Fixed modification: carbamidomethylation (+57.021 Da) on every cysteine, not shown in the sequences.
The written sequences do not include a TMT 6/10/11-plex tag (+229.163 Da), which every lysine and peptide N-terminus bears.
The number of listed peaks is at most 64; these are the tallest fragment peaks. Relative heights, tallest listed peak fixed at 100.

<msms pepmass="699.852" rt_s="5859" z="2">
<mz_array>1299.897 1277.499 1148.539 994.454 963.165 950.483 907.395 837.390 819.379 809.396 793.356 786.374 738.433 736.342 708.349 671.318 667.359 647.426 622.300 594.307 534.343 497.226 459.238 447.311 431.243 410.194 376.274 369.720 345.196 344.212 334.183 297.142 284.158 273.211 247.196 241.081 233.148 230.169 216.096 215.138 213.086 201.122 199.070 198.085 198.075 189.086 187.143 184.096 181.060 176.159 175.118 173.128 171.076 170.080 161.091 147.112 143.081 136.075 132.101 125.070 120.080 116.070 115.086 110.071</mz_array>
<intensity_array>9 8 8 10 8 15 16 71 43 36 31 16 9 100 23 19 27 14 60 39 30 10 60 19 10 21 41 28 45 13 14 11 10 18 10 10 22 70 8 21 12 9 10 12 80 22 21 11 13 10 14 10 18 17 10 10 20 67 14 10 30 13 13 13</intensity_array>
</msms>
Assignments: 132.101 y1, 233.148 y2, 345.196 b1, 459.238 b2, 622.300 b3, 736.342 b4, 837.390 b5, 215.138 y2-H2O, 819.379 b5-H2O, 1148.539 b8-H2O, 431.243 a2, 594.307 a3, 708.349 a4, 809.396 a5, 136.075 imm(Y), 230.169 cleaved tag
Top hit: DNYNTLESTL, almost certain
Theoretical neutral mass: 1397.6877 Da | Matched intensity: 46% | Cleavages seen: 7 of 9 | From protein: Protein C1orf43 (C1orf43, Q9BWL3) | Residues: 244-253 | Species: Homo sapiens | Neutral mass: 1397.689 Da

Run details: Sample origin: Homo sapiens. Sample details: strain: KKU-100; material: biliary tract cancer cells; extract: whole proteome. Enzyme used for proteolysis: trypsin. Acquisition was done on Q Exactive.